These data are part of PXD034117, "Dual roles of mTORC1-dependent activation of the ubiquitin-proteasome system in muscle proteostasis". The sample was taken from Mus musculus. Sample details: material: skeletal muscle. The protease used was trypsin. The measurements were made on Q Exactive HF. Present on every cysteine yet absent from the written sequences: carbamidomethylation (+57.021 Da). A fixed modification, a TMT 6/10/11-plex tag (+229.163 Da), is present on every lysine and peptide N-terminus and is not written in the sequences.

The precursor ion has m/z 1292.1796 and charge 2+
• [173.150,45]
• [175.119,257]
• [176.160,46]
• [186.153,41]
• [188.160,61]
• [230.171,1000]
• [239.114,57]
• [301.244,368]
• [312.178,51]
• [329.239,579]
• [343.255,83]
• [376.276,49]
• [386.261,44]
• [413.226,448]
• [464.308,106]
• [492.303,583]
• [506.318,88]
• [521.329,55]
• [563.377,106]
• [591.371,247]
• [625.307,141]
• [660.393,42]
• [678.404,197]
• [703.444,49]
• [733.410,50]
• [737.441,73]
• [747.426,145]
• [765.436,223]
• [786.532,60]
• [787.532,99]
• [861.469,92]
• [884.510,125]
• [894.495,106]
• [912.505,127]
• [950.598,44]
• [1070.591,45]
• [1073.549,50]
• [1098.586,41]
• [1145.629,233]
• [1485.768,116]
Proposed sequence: VYVSSFWPQDYKPDTHR
Certainty: confident, 99%
Chemical formula: C115[13C]8H177N27[15N]2O32; Mass error: +4.8 ppm; Protein: Sarcalumenin (Srl, Q7TQ48); Location: 287-303; Neutral mass: 2582.345 Da; Order not shown by the fragments: P8-D10, Y11-K12, P13-D14
Peak annotations:
• [173.150,45] ?
• [175.119,257] y1
• [176.160,46] ?
• [186.153,41] ?
• [188.160,61] ?
• [230.171,1000] intact tag
• [239.114,57] internal-TH
• [301.244,368] a1
• [312.178,51] y2
• [329.239,579] b1
• [343.255,83] ?
• [376.276,49] ?
• [386.261,44] ?
• [413.226,448] y3
• [464.308,106] a2
• [492.303,583] b2
• [506.318,88] ?
• [521.329,55] internal-YK
• [563.377,106] a3
• [591.371,247] b3
• [625.307,141] y5
• [660.393,42] b4-H2O
• [678.404,197] b4
• [703.444,49] ?
• [733.410,50] internal-DYKP
• [737.441,73] a5
• [747.426,145] b5-H2O
• [765.436,223] b5
• [786.532,60] ?
• [787.532,99] ?
• [861.469,92] internal-PQDYK
• [884.510,125] a6
• [894.495,106] b6-H2O
• [912.505,127] b6
• [950.598,44] ?
• [1070.591,45] a7
• [1073.549,50] ?
• [1098.586,41] b7
• [1145.629,233] y7
• [1485.768,116] y10